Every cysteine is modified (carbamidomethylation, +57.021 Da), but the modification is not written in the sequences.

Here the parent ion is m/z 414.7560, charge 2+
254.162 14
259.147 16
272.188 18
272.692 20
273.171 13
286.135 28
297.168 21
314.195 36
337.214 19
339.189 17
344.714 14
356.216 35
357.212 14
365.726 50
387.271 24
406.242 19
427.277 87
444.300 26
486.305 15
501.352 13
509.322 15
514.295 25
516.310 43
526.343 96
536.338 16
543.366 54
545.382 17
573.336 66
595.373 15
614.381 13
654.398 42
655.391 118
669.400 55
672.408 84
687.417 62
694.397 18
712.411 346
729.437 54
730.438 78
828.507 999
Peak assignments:
y3	444.300
y4	543.366
y4^2	272.188
y5	672.408
y6	729.437
b3	286.135
b6	654.398
y2-17	314.195
y3-17	427.277
y4-17	526.343
y5-17	655.391
y6-17	712.411
y6-18^2	356.216
precursor-17^2	406.242
Candidates, best first:
* VGEVLRR (prob. 99%)
PTMs: none
Elemental formula: C35H65N13O10
Calculated mass: 827.4977 Da
Precursor mass error: -0.3 ppm
Share of listed intensity explained: 38%
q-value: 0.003
Observed mass: 827.497 Da
Specificity: one end was not made by the enzyme
Residues the ladder does not order: L5-R6

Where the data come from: Derived from Flavobacterium johnsoniae. Experimental condition: medium: CYE medium. The enzyme used for digestion was trypsin. The experiment used timsTOF Pro as its mass spectrometer.